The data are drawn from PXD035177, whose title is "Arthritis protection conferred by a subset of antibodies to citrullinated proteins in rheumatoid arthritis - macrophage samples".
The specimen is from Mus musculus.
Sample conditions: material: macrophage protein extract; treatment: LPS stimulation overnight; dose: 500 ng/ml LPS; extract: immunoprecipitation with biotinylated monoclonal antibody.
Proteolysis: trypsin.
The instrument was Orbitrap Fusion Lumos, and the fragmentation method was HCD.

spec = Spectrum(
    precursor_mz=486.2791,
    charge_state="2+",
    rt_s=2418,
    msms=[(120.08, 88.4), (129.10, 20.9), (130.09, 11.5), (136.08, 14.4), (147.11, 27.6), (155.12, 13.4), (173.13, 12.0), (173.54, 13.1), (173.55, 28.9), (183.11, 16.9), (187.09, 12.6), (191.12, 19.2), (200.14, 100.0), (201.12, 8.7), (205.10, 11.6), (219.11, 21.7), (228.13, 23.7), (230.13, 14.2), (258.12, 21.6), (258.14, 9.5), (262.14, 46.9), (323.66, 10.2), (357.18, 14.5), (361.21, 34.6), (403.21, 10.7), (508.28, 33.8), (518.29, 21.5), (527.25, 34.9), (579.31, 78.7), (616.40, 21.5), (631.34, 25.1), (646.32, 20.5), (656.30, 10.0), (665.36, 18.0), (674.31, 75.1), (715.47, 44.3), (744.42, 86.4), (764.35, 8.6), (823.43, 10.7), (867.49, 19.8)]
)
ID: NILDQQLK
Reliability: 90%
Modified residues: none; Molecular formula: C42H74N12O14; Mass error: -1.1 ppm; Matched intensity: 28%; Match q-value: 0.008; Source protein: Isoform 3 of Ubiquitin carboxyl-terminal hydrolase CYLD (Cyld, Q80TQ2-3); Position in protein: 309-316; Protein's organism: Mus musculus; Neutral mass: 970.544 Da; Order not shown by the fragments: N1-I2, D4-L7
Ion assignments:
  129.10 y1-H2O
  130.09 y1-NH3
  147.11 y1
  200.14 a2
  228.13 b2
  357.18 internal-LDQ
  631.34 y5
  744.42 y6